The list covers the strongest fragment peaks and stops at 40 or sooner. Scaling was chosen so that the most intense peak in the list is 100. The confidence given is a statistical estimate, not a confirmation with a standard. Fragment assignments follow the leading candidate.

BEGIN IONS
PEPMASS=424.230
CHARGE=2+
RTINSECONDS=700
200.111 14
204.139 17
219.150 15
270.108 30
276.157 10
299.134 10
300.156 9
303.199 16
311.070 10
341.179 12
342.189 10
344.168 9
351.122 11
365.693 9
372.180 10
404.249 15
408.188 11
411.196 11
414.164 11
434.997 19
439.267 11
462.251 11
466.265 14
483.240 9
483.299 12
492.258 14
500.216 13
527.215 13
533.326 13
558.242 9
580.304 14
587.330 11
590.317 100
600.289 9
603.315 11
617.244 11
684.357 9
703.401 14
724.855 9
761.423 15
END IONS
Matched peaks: 303.20 is y3, 404.25 is y4, 590.32 is y6, 703.40 is y7, 300.16 is int(IGE)
Interpretation: SGIGETVGK
Confidence in the match: 99%
Next best: nothing close
Modified residues: none
Molecular formula: C35H62N10O14
Cleavages seen: 4 of 8
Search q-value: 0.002
Taxon: Cicer arietinum
Peptide ends: one end was not made by the enzyme
Stretches of unproven order: S1-G2, G4-E5, V7-K9

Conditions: Instrument of acquisition: timsTOF Pro.